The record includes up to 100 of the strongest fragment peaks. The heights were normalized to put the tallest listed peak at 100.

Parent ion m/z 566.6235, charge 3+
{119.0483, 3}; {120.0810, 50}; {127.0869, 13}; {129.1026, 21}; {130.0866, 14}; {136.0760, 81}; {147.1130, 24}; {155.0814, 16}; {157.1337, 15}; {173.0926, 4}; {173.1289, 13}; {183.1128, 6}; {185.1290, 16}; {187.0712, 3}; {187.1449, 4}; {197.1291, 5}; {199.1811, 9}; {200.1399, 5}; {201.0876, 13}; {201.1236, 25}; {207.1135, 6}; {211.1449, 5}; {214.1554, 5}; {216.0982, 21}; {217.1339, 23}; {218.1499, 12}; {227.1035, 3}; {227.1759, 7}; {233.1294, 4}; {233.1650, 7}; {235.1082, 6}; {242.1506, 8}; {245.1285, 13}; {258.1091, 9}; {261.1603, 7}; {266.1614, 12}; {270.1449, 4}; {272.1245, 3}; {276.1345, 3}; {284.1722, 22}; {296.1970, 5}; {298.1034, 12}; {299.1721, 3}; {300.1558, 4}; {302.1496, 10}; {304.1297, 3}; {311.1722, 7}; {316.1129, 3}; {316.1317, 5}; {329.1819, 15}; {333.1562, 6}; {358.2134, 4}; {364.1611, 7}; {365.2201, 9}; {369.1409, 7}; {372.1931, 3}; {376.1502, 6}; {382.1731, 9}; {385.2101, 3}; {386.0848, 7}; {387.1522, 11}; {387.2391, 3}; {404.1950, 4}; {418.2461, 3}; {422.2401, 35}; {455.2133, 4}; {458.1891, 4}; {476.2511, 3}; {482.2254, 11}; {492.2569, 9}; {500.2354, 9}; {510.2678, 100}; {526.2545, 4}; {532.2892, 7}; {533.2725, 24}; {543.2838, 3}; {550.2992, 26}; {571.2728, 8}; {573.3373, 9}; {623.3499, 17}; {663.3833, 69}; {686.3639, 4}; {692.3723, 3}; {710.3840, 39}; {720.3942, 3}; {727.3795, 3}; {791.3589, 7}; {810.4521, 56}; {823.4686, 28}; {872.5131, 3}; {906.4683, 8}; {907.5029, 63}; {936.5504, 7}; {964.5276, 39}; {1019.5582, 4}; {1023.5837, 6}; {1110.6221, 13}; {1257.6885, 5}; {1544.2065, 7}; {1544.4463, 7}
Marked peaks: 147.1130 is y1 +K, 218.1499 is y2 +A, 365.2201 is y3 +F, 183.1128 is y3^2, 422.2401 is y4 +G, 550.2992 is y5 +Q, 663.3833 is y6 +L, 810.4521 is y7 +F, 907.5029 is y8 +P, 964.5276 is y9 +G, 185.1290 is b2 +LA, 385.2101 is b4 +EA, 500.2354 is b5 +D, 571.2728 is b6 +A, 791.3589 is b8 +YG, 129.1026 is y1-18, 130.0866 is y1-17, 200.1399 is y2-18, 201.1236 is y2-17, 533.2725 is y5-17, 482.2254 is b5-18, 157.1337 is a2, 127.0869 is int. GP-28, 155.0814 is int. GP, 173.0926 is int. AE-28, 187.0712 is int. AD, 201.0876 is int. AE, 207.1135 is int. AY-28, 214.1554 is int. LQ-28, 217.1339 is int. PF-28, 233.1650 is int. FL-28, 235.1082 is int. AY, 242.1506 is int. LQ, 245.1285 is int. PF, 258.1091 is int. ADA, 261.1603 is int. FL, 272.1245 is int. AEA, 276.1345 is int. GFA, 298.1034 is int. EAD-18, 299.1721 is int. LQG, 302.1496 is int. GPF, 316.1129 is int. EAD, 333.1562 is int. QGF, 358.2134 is int. PFL, 387.1522 is int. AEAD, 404.1950 is int. QGFA, 120.0810 is immonium F, 136.0760 is immonium Y
Best match: LAEADAYGPFLQGFAK, 99%
Mods: none | Molecular formula: C80H116N18O23 | Theoretical neutral mass: 1696.8461 Da | Error: +1.5 ppm | Intensity explained: 62% | Bond coverage: 13 of 15 | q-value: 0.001 | From protein: Phosphate acetyltransferase (pta, A0A0B7GS72) | Location: 292-307 | Neutral mass: 1696.849 Da

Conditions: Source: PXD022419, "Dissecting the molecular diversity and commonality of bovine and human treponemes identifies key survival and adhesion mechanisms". Protease: trypsin. Tandem mass spectra were obtained on Q Exactive.